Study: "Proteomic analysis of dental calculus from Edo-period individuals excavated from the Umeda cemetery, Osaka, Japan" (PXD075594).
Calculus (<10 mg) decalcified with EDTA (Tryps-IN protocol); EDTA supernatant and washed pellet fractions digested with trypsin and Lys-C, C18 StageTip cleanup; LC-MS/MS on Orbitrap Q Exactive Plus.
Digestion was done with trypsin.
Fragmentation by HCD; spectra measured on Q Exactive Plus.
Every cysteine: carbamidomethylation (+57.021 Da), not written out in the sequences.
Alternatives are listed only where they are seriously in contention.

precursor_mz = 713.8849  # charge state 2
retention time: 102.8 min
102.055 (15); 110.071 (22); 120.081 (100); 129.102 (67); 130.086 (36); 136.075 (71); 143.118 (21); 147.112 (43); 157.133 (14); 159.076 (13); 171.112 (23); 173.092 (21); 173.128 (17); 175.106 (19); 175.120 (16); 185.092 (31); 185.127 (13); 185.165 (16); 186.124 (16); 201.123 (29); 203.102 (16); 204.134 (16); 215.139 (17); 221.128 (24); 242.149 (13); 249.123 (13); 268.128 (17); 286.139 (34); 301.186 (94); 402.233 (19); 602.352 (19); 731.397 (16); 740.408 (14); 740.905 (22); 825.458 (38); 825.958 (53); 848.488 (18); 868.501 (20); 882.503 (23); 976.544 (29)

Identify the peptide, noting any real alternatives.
{"TTTFGAFVSLTPGK": 0.99}

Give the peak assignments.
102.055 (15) [n/a]; 110.071 (22) [n/a]; 120.081 (100) [Imm-F]; 129.102 (67) [y_1-H2O]; 130.086 (36) [y_1-NH3]; 136.075 (71) [n/a]; 143.118 (21) [n/a]; 147.112 (43) [y_1]; 157.133 (14) [n/a]; 159.076 (13) [n/a]; 171.112 (23) [n/a]; 173.092 (21) [n/a]; 173.128 (17) [int. SL-CO]; 175.106 (19) [a_2]; 175.120 (16) [n/a]; 185.092 (31) [b_2-H2O]; 185.127 (13) [n/a]; 185.165 (16) [n/a]; 186.124 (16) [y_2-H2O]; 201.123 (29) [int. SL]; 203.102 (16) [b_2]; 204.134 (16) [y_2]; 215.139 (17) [int. LT]; 221.128 (24) [int. TF-CO]; 242.149 (13) [n/a]; 249.123 (13) [int. TF]; 268.128 (17) [n/a]; 286.139 (34) [b_3-H2O]; 301.186 (94) [y_3]; 402.233 (19) [y_4]; 602.352 (19) [y_6]; 731.397 (16) [n/a]; 740.408 (14) [n/a]; 740.905 (22) [n/a]; 825.458 (38) [n/a]; 825.958 (53) [n/a]; 848.488 (18) [y_8]; 868.501 (20) [n/a]; 882.503 (23) [n/a]; 976.544 (29) [y_10]

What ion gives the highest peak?
m/z 120.081 is assigned as Imm-F, that is, the immonium ion of phenylalanine.

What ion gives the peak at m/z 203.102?
That's b_2 at m/z 203.102, in other words the first 2 residues (TT), charge 1+.